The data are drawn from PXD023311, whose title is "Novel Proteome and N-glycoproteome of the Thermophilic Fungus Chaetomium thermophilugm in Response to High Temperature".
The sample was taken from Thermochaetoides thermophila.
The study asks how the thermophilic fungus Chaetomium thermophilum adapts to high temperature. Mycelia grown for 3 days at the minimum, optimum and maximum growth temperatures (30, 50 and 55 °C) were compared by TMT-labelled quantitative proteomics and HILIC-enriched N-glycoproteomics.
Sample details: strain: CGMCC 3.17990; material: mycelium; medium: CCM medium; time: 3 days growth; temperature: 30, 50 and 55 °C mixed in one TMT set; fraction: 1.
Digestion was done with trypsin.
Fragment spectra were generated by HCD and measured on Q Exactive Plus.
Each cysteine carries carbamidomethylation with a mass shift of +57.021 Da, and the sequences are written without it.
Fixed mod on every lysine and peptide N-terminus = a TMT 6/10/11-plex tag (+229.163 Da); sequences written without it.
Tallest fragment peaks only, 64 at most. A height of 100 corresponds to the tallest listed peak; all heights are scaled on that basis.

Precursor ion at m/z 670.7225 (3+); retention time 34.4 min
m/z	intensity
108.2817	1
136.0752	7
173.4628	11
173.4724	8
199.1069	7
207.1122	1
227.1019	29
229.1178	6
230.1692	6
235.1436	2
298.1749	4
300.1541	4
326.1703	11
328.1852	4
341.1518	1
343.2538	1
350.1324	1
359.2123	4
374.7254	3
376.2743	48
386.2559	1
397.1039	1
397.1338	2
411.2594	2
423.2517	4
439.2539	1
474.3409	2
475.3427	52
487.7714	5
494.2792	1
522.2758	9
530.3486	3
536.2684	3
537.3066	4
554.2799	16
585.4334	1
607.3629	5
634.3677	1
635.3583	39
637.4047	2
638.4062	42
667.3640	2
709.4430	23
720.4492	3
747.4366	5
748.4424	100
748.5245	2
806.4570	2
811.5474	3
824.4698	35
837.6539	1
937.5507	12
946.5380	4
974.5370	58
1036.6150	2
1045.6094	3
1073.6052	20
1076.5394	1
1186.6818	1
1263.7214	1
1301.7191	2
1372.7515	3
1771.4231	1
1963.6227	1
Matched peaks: 136.0752 immonium Y, 199.1069 int(PE-CO), 227.1019 int(PE), 229.1178 int(EV), 230.1692 tag ion, 300.1541 int(LDA), 326.1703 int(PEV), 328.1852 int(VLD), 350.1324 int(DAY), 359.2123 b1, 376.2743 y1, 439.2539 int(LPEV), 475.3427 y2, 494.2792 a2, 522.2758 b2, 554.2799 int(PEVLD), 607.3629 a3, 635.3583 b3, 638.4062 y3, 709.4430 y4, 720.4492 a4, 748.4424 b4, 806.4570 y5-H2O, 824.4698 y5, 937.5507 y6, 946.5380 a6, 974.5370 b6, 1036.6150 y7, 1045.6094 a7, 1073.6052 b7, 1186.6818 b8, 1301.7191 b9, 1372.7515 b10
Leading candidate: EYILPEVLDAYVK
Probability: 99%
Next best: none in contention
Elemental formula: C90[13C]8H154N16[15N]2O26 | Cleavages seen: 11 of 12 | Protein's organism: Chaetomium thermophilum | Measured neutral mass: 2009.146 Da | Order taken from the database: P5-E6